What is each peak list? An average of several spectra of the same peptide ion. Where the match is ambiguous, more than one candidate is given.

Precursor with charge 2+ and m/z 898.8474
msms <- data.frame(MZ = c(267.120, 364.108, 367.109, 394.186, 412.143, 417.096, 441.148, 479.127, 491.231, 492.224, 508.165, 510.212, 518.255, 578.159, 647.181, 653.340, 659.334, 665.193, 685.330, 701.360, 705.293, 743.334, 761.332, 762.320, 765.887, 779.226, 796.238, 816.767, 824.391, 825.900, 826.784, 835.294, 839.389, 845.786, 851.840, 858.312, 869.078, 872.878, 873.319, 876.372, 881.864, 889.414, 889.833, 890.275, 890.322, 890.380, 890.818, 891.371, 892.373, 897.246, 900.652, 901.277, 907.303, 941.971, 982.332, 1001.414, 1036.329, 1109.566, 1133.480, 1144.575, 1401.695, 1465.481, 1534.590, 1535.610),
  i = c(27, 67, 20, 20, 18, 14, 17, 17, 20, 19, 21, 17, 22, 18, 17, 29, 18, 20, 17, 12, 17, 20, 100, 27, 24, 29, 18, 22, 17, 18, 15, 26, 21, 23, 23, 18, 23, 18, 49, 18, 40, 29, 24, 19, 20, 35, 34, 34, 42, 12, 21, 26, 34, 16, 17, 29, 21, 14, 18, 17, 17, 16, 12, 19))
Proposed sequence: M(+15.99)DTDGENQEGGEADGQK [99%]
Mods: oxidation on M1
Theoretical neutral mass: 1795.6803 Da
Share of listed intensity explained: 43%
Backbone bonds with an ion: 9 of 16
Ion assignments: 518.255 [y5]; 761.332 [y8]; 890.380 [y9]; 1534.590 [y15]; 364.108 [b3]; 479.127 [b4]; 665.193 [b6]; 779.226 [b7]; 907.303 [b8]; 1036.329 [b9]; 1465.481 [b14]; 743.334 [y8-H2O]; 873.319 [y9-NH3]; 1001.414 [y10-NH3]; 816.767 [y16-NH3(2+)]; 647.181 [b6-H2O]; 890.275 [b8-NH3]; 889.833 [parent-H2O(2+)]; 890.322 [parent-NH3(2+)]; 890.818 [parent-NH3(2+) M+1]; 891.371 [y9 M+1]; 1535.610 [y15 M+1]

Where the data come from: In terms of species, the sample is from Zea mays. The data were collected using CID fragmentation.